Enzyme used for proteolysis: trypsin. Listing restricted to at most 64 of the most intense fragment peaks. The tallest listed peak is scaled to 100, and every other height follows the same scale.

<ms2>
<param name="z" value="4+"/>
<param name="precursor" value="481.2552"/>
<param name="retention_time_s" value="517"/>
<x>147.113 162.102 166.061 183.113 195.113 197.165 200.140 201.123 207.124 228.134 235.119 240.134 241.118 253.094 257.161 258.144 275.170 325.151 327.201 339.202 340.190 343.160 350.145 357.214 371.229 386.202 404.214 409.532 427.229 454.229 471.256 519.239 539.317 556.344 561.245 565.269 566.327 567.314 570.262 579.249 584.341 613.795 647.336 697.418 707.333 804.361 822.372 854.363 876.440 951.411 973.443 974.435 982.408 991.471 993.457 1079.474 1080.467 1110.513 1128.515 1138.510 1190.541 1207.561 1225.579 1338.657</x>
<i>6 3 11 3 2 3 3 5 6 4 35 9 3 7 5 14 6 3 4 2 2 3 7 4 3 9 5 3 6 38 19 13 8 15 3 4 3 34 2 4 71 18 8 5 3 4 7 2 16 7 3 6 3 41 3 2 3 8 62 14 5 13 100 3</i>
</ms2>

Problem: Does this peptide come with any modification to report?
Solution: No, none to report.

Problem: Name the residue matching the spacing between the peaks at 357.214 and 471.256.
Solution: Difference 114.042, in line with asparagine (N) (residue mass 114.043).

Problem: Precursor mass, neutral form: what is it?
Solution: Evaluating 4 × (m/z − 1.00728) gives 1920.992 Da.

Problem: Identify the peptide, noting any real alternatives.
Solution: {"KEVNILPHDTQKDEQK": "99%"}

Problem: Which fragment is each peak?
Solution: y1 at 147.113, y2 at 275.170, y3 at 404.214, y4 at 519.239, y5 at 647.336, y7 at 876.440, y8 at 991.471, y9 at 1128.515, y10 at 1225.579, y11 at 1338.657, b2 at 258.144, b3 at 357.214, b4 at 471.256, b5 at 584.341, b6 at 697.418, y2-18 at 257.161, y3-18 at 386.202, y8-18 at 973.443, y8-17 at 974.435, y9-18 at 1110.513, y10-18 at 1207.561, b2-18 at 240.134, b2-17 at 241.118, b3-18 at 339.202, b3-17 at 340.190, b4-17 at 454.229, b5-18 at 566.327, b5-17 at 567.314, a5 at 556.344, int NI-28 at 200.140, int PH-28 at 207.124, int NI at 228.134, int PH at 235.119, int HD at 253.094, int EVN-18 at 325.151, int VNI at 327.201, int EVN at 343.160, int PHD at 350.145, int PHDTQ at 579.249

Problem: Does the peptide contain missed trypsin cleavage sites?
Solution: Cleavage was missed after K1 and K12, for a total of 2.

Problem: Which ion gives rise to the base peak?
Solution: m/z 1225.579 is y10: the last 10 residues (PHDTQKDEQK), charge 1+.

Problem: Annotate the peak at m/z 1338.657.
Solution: The peak at m/z 1338.657 comes from y11, that is, the last 11 residues (LPHDTQKDEQK), charge 1+.